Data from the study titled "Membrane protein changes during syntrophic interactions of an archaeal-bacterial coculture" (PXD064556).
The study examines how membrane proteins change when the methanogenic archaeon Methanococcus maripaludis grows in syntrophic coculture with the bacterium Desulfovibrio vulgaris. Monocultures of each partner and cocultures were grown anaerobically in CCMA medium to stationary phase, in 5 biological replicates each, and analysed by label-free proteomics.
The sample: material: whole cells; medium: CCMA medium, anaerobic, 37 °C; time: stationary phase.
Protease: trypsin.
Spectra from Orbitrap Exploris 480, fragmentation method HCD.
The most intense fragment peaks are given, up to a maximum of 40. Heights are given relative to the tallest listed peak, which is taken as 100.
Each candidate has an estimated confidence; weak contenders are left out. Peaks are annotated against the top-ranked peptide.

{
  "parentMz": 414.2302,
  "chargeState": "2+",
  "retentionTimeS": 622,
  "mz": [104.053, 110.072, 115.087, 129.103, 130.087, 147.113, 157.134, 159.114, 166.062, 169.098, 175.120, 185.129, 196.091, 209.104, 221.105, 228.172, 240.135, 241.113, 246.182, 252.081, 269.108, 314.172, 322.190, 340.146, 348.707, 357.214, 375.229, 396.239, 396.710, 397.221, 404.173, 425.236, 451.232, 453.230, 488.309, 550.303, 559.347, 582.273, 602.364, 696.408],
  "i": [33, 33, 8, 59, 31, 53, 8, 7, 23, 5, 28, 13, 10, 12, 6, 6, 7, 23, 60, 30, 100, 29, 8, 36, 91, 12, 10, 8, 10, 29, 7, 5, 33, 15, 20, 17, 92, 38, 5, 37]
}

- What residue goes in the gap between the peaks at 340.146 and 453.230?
  With a residue mass of 113.084, leucine or isoleucine (L/I) matches the gap of 113.084.

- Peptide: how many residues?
  Length: 7 residues.

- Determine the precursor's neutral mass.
  Result 826.446 Da; calc: (m/z − 1.00728) × 2.

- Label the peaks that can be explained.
  269.108 [b2]; 559.347 [y5]; 348.707 [y6(2+)]; 246.182 [y2]; 129.103 [y1-H2O]; 147.113 [y1]; 582.273 [b5]; 696.408 [y6]; 340.146 [b3]; 104.053 [imm. M]; 110.072 [imm. H]; 451.232 [internal HAIE]; 130.087 [y1-NH3]; 314.172 [internal AIE]; 241.113 [a2]; 488.309 [y4]; 453.230 [b4]; 185.129 [internal AI]; 357.214 [y3-H2O]; 209.104 [internal HA]; 375.229 [y3]; 322.190 [internal HAI]; 157.134 [internal AI-CO]; 228.172 [y2-H2O]; 425.236 [a4]

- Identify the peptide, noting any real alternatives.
  MHAIEVK
Certainty: 99%

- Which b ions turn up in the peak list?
  b2, b3, b4 and b5.

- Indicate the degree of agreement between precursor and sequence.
  Since the calculated m/z is 414.2258, the error works out to +10.5 ppm.

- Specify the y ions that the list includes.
  y1, y2, y3, y4, y5 and y6.

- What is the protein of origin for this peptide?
  ABC transporter ATP binding protein family member (MMP0167, Q6M0V1, Methanococcus maripaludis), residues 1 to 7.